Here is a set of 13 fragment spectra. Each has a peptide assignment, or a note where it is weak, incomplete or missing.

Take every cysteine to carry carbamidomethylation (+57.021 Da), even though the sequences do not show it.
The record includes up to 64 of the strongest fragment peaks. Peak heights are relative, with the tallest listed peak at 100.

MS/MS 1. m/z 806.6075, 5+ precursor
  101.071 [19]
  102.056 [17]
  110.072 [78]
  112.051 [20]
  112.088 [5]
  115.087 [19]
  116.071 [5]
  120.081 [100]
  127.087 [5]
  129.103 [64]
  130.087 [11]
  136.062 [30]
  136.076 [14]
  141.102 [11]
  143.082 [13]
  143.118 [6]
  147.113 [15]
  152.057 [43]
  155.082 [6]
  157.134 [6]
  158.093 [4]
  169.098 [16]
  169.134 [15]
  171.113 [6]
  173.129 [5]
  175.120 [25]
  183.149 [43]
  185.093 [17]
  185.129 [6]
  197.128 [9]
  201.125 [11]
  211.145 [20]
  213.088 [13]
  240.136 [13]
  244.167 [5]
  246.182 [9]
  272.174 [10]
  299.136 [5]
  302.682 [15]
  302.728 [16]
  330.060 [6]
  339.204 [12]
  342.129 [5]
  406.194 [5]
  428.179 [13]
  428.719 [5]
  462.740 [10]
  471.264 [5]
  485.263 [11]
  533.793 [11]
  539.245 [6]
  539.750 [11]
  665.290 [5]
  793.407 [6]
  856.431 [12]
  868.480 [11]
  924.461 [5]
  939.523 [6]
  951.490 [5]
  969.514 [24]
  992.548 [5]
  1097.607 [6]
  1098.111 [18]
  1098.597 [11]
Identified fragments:
y1 +K	147.113
y2 +V	246.182
y9	939.523
y18^2	992.548
y20^2 +PL	1097.607
b2 +LP	211.145
y1-H2O	129.103
y1-NH3	130.087
b8-H3PO4	924.461
b8-H3PO4^2	462.740
a2	183.149
internal-PSN	299.136
internal-PDE	342.129
internal-PSNE	428.179
immonium Q	101.071
immonium E	102.056
immonium H	110.072
immonium R-NH3	112.088
y20^2+i	1098.111
Proposed peptide: LPDEVMRT(+79.97)PVSTPSNEPLESSHLLQLHATAIEAHVK with an M+2 precursor (weak); LPDEVMRTPVST(+79.97)PSNEPLESSHLLQLHATAIEAHVK with an M+2 precursor (very weak)
Neutral mass: 4028.001 Da (M+2 peak)

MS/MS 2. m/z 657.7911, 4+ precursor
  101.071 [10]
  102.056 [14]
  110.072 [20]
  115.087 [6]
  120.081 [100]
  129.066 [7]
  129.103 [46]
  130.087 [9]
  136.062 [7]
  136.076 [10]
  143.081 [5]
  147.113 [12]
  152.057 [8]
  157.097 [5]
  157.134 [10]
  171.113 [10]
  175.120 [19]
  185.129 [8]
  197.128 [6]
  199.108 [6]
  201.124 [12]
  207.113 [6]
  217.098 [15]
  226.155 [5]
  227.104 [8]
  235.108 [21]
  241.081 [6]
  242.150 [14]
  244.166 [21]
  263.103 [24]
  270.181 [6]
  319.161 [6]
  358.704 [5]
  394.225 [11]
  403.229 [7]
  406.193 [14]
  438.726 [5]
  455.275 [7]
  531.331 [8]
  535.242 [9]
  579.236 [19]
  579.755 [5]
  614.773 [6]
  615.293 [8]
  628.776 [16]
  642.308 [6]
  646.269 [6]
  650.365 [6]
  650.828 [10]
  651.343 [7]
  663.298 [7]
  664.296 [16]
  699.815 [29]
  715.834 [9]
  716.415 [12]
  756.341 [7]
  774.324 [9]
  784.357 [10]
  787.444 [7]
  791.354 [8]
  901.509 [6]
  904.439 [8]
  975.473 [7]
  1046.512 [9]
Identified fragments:
y1 +K	147.113
y2 +P	244.166
y8^2	438.726
b2 +GV	157.097
b3 +L	270.181
y1-NH3	130.087
y2-H2O	226.155
a2	129.103
immonium E	102.056
immonium H	110.072
immonium F	120.081
immonium Y	136.076
Proposed peptide: GVLLDDHHY(+79.97)FSEEEPEAYTAPK with an M+1 precursor (weak); GVLLDDHHYFS(+79.97)EEEPEAYTAPK with an M+1 precursor (very weak)
Neutral mass: 2627.135 Da (M+1 peak)

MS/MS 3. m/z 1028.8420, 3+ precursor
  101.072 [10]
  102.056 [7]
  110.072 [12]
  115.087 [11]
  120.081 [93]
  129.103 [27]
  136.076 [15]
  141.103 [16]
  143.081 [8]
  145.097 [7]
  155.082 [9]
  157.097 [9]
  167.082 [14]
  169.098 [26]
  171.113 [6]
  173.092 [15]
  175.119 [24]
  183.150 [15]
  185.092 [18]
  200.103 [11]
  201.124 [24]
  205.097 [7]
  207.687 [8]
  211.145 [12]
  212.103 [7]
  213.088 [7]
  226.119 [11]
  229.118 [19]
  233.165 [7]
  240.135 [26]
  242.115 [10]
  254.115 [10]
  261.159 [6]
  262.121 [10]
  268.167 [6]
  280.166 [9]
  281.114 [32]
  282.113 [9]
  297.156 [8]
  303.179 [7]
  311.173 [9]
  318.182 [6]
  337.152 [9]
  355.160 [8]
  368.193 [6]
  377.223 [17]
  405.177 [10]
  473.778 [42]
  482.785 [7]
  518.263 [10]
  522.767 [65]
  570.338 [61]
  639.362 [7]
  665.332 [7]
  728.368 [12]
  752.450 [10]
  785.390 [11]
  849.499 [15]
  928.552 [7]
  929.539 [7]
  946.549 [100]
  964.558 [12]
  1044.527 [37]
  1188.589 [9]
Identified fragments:
y1 +R	175.119
y2 +Q	303.179
y5 +PGL	570.338
y9	1044.527
y9^2	522.767
b2 +TA	173.092
y6-H3PO4	639.362
y7-H3PO4	752.450
y8-H3PO4	849.499
y9-H3PO4	946.549
y9-H3PO4^2	473.778
b2-H2O	155.082
b3-H2O	242.115
b4-H2O	405.177
b5-H2O	518.263
b6-H2O	665.332
a2	145.097
internal-PS-CO	157.097
internal-PS-H2O	167.082
internal-GL	171.113
internal-PL-CO	183.150
internal-PS	185.092
internal-SI	201.124
internal-FG	205.097
internal-PL	211.145
internal-DP	213.088
internal-LD	229.118
internal-LF-CO	233.165
internal-LF	261.159
internal-GPL	268.167
internal-LFG	318.182
immonium Q	101.072
immonium F	120.081
immonium Y	136.076
Proposed peptide: TASYLFGPLMGTLDPSSTSIPPLS(+79.97)PGLQR with an M+1 precursor (strong)
Modified residues: phosphorylation on S24 | Neutral mass: 3083.504 Da (M+1 peak)

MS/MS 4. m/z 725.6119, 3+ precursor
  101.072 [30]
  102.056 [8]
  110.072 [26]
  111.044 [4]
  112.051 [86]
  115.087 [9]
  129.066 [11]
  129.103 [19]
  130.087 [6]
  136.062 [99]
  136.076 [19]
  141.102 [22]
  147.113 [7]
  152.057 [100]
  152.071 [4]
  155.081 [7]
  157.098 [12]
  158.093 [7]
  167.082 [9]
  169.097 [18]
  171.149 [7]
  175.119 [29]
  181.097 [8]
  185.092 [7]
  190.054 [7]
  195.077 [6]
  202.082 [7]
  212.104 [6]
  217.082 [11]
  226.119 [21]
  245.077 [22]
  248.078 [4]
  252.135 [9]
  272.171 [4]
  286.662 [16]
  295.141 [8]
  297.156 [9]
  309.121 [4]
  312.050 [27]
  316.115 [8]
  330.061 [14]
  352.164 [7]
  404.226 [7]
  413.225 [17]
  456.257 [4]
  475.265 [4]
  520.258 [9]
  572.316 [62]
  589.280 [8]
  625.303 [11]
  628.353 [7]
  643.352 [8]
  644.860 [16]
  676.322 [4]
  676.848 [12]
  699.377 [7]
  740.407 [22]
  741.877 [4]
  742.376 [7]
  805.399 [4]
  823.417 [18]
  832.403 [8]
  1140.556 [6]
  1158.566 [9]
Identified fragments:
y1 +R	175.119
y4 +SAA	404.226
y5 +A	475.265
y6 +P	572.316
y6^2	286.662
y7 +A	643.352
y8 +P	740.407
b2 +GA	129.066
y1-NH3	158.093
a2	101.072
immonium E	102.056
immonium Y	136.076
Proposed peptide: GAQDDDEEDDYT(+79.97)PAPASAAR with an M+1 precursor (moderate); GAQDDDEEDDY(+79.97)TPAPASAAR with an M+1 precursor (very weak)
Neutral mass: 2173.814 Da (M+1 peak)

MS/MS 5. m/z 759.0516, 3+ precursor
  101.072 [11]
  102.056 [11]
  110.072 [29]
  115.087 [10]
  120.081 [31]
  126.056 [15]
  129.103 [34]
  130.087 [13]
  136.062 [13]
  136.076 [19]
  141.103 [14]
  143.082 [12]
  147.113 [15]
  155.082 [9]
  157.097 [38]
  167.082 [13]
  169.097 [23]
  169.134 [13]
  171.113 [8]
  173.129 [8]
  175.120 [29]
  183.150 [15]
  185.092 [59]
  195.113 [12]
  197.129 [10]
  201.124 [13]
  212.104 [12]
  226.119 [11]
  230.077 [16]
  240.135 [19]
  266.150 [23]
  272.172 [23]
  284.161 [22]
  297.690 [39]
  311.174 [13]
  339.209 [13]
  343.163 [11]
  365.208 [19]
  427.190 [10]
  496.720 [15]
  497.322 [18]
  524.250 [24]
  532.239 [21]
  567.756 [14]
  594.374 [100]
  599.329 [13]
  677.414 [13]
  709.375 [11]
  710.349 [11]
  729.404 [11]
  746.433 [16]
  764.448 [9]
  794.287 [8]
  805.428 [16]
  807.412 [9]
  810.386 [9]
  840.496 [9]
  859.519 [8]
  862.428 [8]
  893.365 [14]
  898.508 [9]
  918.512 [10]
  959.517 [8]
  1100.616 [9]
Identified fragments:
y1 +R	175.120
y2 +P	272.172
y4 +PK	497.322
y5 +P	594.374
y5^2	297.690
y7 +ST(+79.97)	862.428
b2 +SP	185.092
b3 +V	284.161
y6-H3PO4	677.414
y6-H3PO4^2	339.209
y7-H3PO4	764.448
b2-H2O	167.082
b3-H2O	266.150
b8-H3PO4	807.412
a2	157.097
immonium Y	136.076
Proposed peptide: SPVPPPYS(+79.97)PLALLST(+79.97)PPKPR with an M+1 precursor (weak); SPVPPPY(+79.97)SPLALLST(+79.97)PPKPR with an M+1 precursor (very weak)
Neutral mass: 2274.133 Da (M+1 peak)

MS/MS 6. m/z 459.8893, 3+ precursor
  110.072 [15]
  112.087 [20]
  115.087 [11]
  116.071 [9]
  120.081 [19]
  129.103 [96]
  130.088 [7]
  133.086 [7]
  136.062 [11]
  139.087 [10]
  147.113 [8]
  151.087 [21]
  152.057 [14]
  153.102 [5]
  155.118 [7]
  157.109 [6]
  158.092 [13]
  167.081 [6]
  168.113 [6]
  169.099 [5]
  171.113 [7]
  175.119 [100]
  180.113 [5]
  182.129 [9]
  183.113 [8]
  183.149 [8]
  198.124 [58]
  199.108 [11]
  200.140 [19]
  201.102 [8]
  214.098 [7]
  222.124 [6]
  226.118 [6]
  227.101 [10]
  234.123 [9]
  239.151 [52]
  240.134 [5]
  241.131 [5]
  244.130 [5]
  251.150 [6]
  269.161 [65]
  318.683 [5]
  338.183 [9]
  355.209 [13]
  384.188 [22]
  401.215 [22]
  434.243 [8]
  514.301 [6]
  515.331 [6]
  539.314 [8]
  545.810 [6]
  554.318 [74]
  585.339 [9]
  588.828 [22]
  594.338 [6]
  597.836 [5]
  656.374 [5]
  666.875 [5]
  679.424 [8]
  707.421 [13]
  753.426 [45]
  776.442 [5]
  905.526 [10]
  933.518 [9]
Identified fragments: none made
Proposed peptide: unidentified
Neutral mass: 1376.646 Da

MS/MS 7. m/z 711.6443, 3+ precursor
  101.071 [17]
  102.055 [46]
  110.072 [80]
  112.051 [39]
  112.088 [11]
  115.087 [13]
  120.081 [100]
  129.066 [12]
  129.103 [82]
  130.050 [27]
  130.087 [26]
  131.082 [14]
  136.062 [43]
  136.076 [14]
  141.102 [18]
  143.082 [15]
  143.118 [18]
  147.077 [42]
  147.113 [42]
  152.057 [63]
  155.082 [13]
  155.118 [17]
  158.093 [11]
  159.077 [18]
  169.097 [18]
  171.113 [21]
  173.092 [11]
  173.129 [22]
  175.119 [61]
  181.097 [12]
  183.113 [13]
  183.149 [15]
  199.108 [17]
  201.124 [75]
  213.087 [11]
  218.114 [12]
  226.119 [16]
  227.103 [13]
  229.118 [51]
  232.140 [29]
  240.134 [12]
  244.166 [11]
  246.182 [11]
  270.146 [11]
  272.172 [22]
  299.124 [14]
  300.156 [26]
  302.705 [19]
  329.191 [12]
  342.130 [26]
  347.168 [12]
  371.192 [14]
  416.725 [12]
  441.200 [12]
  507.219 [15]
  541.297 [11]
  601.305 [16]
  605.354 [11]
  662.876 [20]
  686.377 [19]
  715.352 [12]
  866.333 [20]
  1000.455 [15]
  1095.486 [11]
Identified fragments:
y1 +R	175.119
y2 +G	232.140
y3 +D	347.168
y8	866.333
b2 +SI	201.124
y1-NH3	158.093
b2-H2O	183.113
b3-H2O	270.146
b6-H2O	541.297
a2	173.129
immonium E	102.055
immonium R-NH3	112.088
Proposed peptide: SISSLAPTIS(+79.97)EVGTMDDDGR with an M+2 precursor (very weak); SISSLAPT(+79.97)ISEVGTMDDDGR with an M+2 precursor (very weak); SIS(+79.97)SLAPTISEVGTMDDDGR with an M+2 precursor (very weak); SISS(+79.97)LAPTISEVGTMDDDGR with an M+2 precursor (very weak)
Neutral mass: 2131.911 Da (M+2 peak)

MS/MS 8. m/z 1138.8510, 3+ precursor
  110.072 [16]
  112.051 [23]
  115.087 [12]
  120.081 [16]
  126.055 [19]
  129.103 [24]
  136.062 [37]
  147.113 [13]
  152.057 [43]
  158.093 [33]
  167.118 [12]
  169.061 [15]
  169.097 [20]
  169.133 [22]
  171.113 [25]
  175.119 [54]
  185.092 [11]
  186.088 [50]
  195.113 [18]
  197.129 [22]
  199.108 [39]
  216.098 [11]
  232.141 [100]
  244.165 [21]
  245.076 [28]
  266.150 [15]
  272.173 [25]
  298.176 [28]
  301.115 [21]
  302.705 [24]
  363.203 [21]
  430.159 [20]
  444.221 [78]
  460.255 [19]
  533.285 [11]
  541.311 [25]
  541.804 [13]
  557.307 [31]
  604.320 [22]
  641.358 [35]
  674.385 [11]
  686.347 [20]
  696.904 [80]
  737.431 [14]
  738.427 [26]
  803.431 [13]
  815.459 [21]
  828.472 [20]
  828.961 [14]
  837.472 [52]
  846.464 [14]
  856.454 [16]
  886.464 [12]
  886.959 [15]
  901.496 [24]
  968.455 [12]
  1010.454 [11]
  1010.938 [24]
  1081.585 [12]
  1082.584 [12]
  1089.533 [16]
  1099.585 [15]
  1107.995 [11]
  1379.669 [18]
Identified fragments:
y1 +R	175.119
y7	737.431
y10^2 +STR	541.311
y13^2 +PTI	696.904
y16^2 +PTT(+79.97)	886.464
b2 +NA	186.088
b3 +D	301.115
b4 +E	430.159
y14-H3PO4^2	738.427
y16-H3PO4^2	837.472
b2-NH3	169.061
a2	158.093
y16^2+i	886.959
Proposed peptide: NADEMGDS(+79.97)VSDLSQLPTT(+79.97)PTISTRPGPTPLR with an M+1 precursor (very weak); NADEMGDSVS(+79.97)DLSQLPTT(+79.97)PTISTRPGPTPLR with an M+1 precursor (very weak); NADEMGDSVSDLS(+79.97)QLPTT(+79.97)PTISTRPGPTPLR with an M+1 precursor (very weak)
Neutral mass: 3413.531 Da (M+1 peak)

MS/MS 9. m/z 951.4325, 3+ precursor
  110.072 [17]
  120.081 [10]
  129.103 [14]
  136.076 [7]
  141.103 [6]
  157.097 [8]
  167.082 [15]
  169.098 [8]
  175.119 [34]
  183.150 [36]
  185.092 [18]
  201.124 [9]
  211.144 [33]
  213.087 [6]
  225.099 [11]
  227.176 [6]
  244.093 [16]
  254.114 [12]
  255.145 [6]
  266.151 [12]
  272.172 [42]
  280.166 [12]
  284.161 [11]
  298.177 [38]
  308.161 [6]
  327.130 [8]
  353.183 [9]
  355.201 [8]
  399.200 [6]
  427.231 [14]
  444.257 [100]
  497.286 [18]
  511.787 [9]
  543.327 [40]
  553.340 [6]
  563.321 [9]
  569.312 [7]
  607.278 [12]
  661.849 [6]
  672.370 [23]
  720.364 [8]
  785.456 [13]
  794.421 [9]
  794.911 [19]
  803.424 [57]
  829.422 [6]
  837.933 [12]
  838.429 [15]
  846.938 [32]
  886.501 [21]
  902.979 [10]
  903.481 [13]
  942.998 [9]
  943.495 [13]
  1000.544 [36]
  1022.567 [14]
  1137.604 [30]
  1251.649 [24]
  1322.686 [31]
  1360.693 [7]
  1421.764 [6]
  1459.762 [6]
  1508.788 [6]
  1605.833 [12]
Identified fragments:
y1 +R	175.119
y2 +P	272.172
y13	1508.788
y14 +P	1605.833
y14^2	803.424
y2-NH3	255.145
y14-H2O^2	794.421
y14-NH3^2	794.911
b4-H2O	353.183
Proposed peptide: GLAEM(+15.99)ENWS(+79.97)MPVERGVERGQEPPR with an M+2 precursor (very weak); GLAEMENWS(+79.97)M(+15.99)PVERGVERGQEPPR with an M+2 precursor (very weak)
Neutral mass: 2851.276 Da (M+2 peak)

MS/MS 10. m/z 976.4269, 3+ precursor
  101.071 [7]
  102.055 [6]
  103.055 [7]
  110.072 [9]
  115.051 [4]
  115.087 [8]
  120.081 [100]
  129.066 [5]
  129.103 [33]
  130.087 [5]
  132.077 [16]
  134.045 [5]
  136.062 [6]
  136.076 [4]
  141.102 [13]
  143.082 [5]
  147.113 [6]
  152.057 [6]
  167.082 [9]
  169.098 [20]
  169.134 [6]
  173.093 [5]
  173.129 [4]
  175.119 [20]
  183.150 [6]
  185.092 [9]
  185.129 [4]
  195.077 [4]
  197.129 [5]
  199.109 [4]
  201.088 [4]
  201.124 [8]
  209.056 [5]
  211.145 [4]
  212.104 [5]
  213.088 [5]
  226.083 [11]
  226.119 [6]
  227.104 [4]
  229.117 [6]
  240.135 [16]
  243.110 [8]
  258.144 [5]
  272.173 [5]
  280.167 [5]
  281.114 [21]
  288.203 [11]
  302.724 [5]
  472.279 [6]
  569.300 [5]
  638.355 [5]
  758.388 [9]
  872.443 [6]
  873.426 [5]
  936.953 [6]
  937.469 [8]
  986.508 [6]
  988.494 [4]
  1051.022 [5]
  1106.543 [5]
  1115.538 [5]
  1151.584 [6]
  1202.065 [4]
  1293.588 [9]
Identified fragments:
y1 +R	175.119
y2 +L	288.203
y8	988.494
y12^2	758.388
y14^2 +LD	872.443
y15^2 +E	936.953
y16^2 +V	986.508
y17^2 +E	1051.022
y18^2 +E	1115.538
b2 +NQ	243.110
y18-H2O^2	1106.543
y22-H3PO4^2	1293.588
b2-NH3	226.083
immonium Q	101.071
immonium E	102.055
Proposed peptide: NQDS(+79.97)GDEEVELDREELAEELEELR with an M+1 precursor (strong)
Modified residues: phosphorylation on S4 | Neutral mass: 2926.259 Da (M+1 peak)

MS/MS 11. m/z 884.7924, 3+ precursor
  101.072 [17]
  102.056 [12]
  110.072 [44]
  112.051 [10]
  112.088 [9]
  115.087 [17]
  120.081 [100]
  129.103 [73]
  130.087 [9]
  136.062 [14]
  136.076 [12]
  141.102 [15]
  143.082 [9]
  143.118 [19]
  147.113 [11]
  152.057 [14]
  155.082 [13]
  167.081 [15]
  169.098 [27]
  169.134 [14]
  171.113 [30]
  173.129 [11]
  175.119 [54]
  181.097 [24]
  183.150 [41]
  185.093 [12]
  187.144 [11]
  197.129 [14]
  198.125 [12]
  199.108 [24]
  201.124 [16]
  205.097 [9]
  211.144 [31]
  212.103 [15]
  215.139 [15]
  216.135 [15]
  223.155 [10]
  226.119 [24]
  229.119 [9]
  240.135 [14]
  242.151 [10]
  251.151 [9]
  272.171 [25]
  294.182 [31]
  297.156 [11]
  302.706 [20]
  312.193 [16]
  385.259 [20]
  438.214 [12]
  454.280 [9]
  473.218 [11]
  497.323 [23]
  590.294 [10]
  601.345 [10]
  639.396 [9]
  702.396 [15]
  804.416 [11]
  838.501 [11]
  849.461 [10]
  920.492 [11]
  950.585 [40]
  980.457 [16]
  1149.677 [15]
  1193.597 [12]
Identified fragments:
y1 +R	175.119
y4 +PPK	497.323
y6 +AA	639.396
y9 +PTL	950.585
y12 +GAA	1149.677
b2 +FG	205.097
b5-H3PO4	473.218
b10-H3PO4	980.457
internal-AAP	240.135
internal-LGA	242.151
internal-PLT-H2O	294.182
internal-GAAP	297.156
internal-PLT	312.193
immonium Q	101.072
immonium R-NH3	112.088
immonium F	120.081
Proposed peptide: FGS(+79.97)QAGFGFVPLTLGAAPTLAAPPKR with an M+1 precursor (weak); FGSQAGFGFVPLT(+79.97)LGAAPTLAAPPKR with an M+1 precursor (very weak)
Neutral mass: 2651.355 Da (M+1 peak)

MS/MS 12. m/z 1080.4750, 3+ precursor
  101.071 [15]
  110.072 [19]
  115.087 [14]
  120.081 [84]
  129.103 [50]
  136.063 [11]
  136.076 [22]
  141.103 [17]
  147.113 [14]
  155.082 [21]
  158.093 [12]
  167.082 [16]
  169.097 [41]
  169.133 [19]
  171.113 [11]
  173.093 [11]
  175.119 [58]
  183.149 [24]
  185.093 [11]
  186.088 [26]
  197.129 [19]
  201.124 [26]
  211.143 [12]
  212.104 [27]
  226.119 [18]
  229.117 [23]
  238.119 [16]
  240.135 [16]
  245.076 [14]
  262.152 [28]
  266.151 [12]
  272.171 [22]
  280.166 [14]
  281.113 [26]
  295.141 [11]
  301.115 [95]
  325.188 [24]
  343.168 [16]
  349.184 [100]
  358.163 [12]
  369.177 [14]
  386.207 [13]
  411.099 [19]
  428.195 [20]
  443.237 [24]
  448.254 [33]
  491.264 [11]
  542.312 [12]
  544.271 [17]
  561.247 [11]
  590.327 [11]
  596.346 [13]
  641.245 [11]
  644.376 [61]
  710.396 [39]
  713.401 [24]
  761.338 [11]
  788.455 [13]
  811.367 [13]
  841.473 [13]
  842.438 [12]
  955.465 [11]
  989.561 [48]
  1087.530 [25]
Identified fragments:
y1 +R	175.119
y2 +S	262.152
y3 +S	349.184
y4 +V	448.254
y6 +PV	644.376
y7 +S(+79.97)	811.367
b2 +AN	186.088
b3 +D	301.115
y7-H3PO4	713.401
a2	158.093
internal-EDL	358.163
internal-PAMQ	428.195
immonium Q	101.071
immonium F	120.081
Proposed peptide: ANDLPAMQFADGPPWSEDEDLQS(+79.97)PVVSSR with an M+1 precursor (strong)
Modified residues: phosphorylation on S23 | Neutral mass: 3238.403 Da (M+1 peak)

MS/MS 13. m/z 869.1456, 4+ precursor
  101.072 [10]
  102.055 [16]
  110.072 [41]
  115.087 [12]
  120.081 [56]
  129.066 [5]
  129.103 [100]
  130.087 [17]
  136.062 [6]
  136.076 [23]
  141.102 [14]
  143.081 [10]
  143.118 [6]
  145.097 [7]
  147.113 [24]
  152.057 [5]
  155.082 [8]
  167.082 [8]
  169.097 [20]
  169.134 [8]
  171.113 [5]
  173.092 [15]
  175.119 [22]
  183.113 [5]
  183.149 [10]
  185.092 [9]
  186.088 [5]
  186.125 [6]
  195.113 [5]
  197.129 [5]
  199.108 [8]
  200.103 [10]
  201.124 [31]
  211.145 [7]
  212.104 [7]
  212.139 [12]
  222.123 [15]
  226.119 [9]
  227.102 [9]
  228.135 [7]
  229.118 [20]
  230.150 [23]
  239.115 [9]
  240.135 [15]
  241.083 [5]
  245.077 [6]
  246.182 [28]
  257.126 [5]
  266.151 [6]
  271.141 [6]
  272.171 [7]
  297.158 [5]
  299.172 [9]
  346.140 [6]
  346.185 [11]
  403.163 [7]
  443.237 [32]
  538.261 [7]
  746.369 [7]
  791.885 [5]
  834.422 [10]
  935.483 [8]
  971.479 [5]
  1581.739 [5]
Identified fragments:
y1 +K	147.113
y2 +V	246.182
y8	834.422
y9 +H	971.479
y15	1581.739
b2 +TK	230.150
y1-H2O	129.103
y1-NH3	130.087
b2-H2O	212.139
b3-H3PO4	299.172
immonium E	102.055
immonium H	110.072
immonium F	120.081
immonium Y	136.076
Proposed peptide: TKS(+79.97)FEGYLNFLGDTHTPEASPEHSDTLGDVK with an M+1 precursor (very weak); TKSFEGY(+79.97)LNFLGDTHTPEASPEHSDTLGDVK with an M+1 precursor (very weak); TKSFEGYLNFLGDTHT(+79.97)PEASPEHSDTLGDVK with an M+1 precursor (very weak)
Neutral mass: 3472.553 Da (M+1 peak)

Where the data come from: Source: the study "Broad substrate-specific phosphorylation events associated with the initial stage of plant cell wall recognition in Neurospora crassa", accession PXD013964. The sample is from Neurospora crassa. The study asks how Neurospora crassa changes protein phosphorylation in the first minutes after sensing plant cell wall-related sugars. Sucrose-grown wild-type mycelium was starved briefly, then shifted for 2 min to D-galacturonic acid plus L-rhamnose, D-glucose, D-xylose, cellobiose or glucomannodextrins, or kept for 1 h without carbon, with 4 biological replicates. Global proteome and IMAC-enriched phosphoproteome were measured label-free. The protease used was trypsin. The peptides were measured on Q Exactive.